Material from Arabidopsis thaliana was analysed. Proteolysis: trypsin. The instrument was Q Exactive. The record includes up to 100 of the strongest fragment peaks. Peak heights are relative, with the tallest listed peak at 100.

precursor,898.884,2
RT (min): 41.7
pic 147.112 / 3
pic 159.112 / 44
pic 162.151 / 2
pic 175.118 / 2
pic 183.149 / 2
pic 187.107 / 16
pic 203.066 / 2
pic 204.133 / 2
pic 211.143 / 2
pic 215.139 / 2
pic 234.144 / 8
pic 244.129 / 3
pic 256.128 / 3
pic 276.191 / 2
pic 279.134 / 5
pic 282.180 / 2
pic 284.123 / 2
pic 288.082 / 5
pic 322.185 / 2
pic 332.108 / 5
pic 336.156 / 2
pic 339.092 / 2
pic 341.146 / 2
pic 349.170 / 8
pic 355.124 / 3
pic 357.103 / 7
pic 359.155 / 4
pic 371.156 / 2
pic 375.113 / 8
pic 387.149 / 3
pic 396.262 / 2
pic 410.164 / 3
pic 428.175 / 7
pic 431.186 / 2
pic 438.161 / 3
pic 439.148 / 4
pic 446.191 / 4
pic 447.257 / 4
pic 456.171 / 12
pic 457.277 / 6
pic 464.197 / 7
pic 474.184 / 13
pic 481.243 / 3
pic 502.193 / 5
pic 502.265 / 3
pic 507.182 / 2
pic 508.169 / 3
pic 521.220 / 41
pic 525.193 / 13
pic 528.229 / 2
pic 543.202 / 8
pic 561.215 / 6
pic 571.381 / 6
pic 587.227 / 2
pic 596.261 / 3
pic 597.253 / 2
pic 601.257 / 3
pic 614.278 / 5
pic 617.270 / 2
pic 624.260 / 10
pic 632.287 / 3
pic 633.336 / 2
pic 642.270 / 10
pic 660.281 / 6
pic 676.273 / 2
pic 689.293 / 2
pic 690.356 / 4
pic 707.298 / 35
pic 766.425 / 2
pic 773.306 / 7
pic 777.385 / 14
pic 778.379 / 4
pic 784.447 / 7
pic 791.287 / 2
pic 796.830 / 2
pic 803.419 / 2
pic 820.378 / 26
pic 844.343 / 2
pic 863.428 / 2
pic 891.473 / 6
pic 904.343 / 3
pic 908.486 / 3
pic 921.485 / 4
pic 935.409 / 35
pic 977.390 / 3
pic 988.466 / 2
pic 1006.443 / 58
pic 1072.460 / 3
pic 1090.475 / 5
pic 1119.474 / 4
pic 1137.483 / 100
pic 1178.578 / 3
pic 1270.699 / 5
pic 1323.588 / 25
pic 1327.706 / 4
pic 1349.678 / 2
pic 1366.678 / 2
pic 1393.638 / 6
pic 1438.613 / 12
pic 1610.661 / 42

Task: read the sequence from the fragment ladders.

Precursor m/z 898.884 at 2+ works out to 1795.753 Da neutral mass.

The y-ion series, read from the C-terminus, with a start of 19.018 (water plus a proton):
y1 147.112: +128.094 = K
y2 234.144: +87.032 = S
y3 349.170: +115.026 = D
y4 464.197: +115.027 = D
y5 521.220: +57.023 = G
y6 707.298: +186.078 = W
y7 820.378: +113.080 = L/I
y8 935.409: +115.031 = D
y9 1006.443: +71.034 = A
y10 1137.483: +131.040 = M
y12 1323.588: +186.105 = a mass that would fit S + V
y13 1438.613: +115.025 = D
y15 1610.661: +172.048 = a mass that would fit D + G
Gap from the last y ion to MH+: 186.10 = a mass that would fit S + V

b ions in order from the N-terminus, measured from a proton (1.007):
b2 187.107: +186.100 = a mass that would fit S + V
b3 244.129: +57.022 = G
b4 359.155: +115.026 = D
b5 474.184: +115.029 = D
b6 561.215: +87.031 = S
b7 660.281: +99.066 = V
b 977.390: +317.109 = a mass that would fit M + W
b 1090.475: +113.085 = L/I

Result: (186.100 Da)GDDSVMADLWGDDSK, incomplete where a mass is shown. Leu and Ile weigh the same, so both are written L.

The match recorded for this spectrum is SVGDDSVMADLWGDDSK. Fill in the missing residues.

186.100 Da is SV, whose residues add up to 186.100.
Calculated mass 1795.757 Da; observed 1795.753 Da.

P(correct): 0.99
Ions assigned: 147.112 is y1, 234.144 is y2, 349.170 is y3, 464.197 is y4, 521.220 is y5, 707.298 is y6, 820.378 is y7, 935.409 is y8, 1006.443 is y9, 1137.483 is y10, 1323.588 is y12, 1438.613 is y13, 1610.661 is y15, 187.107 is b2, 244.129 is b3, 359.155 is b4, 474.184 is b5, 561.215 is b6, 660.281 is b7, 977.390 is b10, 1090.475 is b11, 446.191 is y4-18, 689.293 is y6-18, 1119.474 is y10-18, 796.830 is y15-18^2+, 341.146 is b4-18, 456.171 is b5-18, 543.202 is b6-18, 642.270 is b7-18, 773.306 is b8-18, 844.343 is b9-18, 1072.460 is b11-18, 159.112 is a2, 632.287 is a7, 203.066 is internal DS, 288.082 is internal GDD, 375.113 is internal GDDS, 387.149 is internal VGDD